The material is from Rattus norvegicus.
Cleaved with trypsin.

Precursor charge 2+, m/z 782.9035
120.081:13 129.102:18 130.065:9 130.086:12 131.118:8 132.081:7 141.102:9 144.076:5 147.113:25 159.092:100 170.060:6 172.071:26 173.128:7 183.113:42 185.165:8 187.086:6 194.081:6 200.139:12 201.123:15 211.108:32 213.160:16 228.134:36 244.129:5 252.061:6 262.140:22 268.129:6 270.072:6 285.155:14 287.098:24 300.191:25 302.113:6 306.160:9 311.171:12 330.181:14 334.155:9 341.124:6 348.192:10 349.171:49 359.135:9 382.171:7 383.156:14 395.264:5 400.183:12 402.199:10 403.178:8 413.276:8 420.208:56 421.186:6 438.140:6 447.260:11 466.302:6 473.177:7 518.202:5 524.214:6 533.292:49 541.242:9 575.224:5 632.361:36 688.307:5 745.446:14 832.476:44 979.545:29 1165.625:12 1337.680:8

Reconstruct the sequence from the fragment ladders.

For precursor m/z 782.9035 and charge 2+: neutral mass 1563.792 Da.

Starting from water plus a proton (19.018), the y series reads from the C-terminus:
y1 147.113: +128.095 = K
y2 262.140: +115.027 = D
y3 349.171: +87.031 = S
y4 420.208: +71.037 = A
y5 533.292: +113.084 = L/I
y6 632.361: +99.069 = V
y7 745.446: +113.085 = L/I
y8 832.476: +87.030 = S
y9 979.545: +147.069 = F
y10 1165.625: +186.080 = W
y12 1337.680: +172.055 = a mass that would fit D + G
From the final y ion to the full peptide (MH+): 227.12 = a mass that would fit A + R, or L/I + N, or Q + V

b series, N-terminal residue first, counted from a proton (1.007):
b2 228.134: +227.127 = a mass that would fit A + R, or L/I + N, or Q + V
b3 285.155: +57.021 = G
b4 400.183: +115.028 = D

The steps fix [227.127 Da]GDWFSLVLASDK, where a mass stands for residues that they leave open. Each L may be isoleucine.

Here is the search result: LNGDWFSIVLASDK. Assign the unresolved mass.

The gap of 227.127 is LN, calculated 227.127.
The whole peptide comes to 1563.793 Da, against 1563.792 measured.

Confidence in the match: confident
Explained peaks: 147.113 = y1, 262.140 = y2, 349.171 = y3, 420.208 = y4, 533.292 = y5, 632.361 = y6, 745.446 = y7, 832.476 = y8, 979.545 = y9, 1165.625 = y10, 1337.680 = y12, 228.134 = b2, 285.155 = b3, 400.183 = b4, 129.102 = y1-H2O, 130.086 = y1-NH3, 244.129 = y2-H2O, 402.199 = y4-H2O, 403.178 = y4-NH3, 211.108 = b2-NH3, 268.129 = b3-NH3, 382.171 = b4-H2O, 383.156 = b4-NH3, 200.139 = a2, 144.076 = int NG-CO, 172.071 = int NG, 173.128 = int SI-CO, 183.113 = int SI-H2O, 185.165 = int IV-CO, 201.123 = int SI, 213.160 = int IV, 287.098 = int NGD, 300.191 = int SIV, 302.113 = int DW, 306.160 = int WF-CO, 330.181 = int FSI-H2O, 334.155 = int WF, 348.192 = int FSI, 359.135 = int GDW, 413.276 = int SIVL, 421.186 = int WFS, 447.260 = int FSIV, 473.177 = int NGDW, 120.081 = F immonium, 159.092 = W immonium